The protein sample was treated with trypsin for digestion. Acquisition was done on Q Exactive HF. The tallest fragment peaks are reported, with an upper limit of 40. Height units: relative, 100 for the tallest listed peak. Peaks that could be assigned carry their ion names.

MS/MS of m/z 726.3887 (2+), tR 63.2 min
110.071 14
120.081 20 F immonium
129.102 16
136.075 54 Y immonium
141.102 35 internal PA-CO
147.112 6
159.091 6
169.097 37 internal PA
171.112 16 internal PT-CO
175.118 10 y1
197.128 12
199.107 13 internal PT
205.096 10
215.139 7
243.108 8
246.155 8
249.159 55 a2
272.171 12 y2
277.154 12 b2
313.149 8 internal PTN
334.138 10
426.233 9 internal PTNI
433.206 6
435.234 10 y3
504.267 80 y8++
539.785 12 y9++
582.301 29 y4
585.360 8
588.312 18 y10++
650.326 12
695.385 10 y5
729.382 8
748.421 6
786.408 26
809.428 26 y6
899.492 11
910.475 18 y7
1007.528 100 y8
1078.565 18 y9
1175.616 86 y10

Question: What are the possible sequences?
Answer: YIPAPTNIFYPR
Probability: 99%

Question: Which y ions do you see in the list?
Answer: y1, y2, y3, y4, y5, y6, y7, y8, y9 and y10.

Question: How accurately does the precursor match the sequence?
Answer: The calculated m/z comes out at 726.3877, for an error of +1.3 ppm.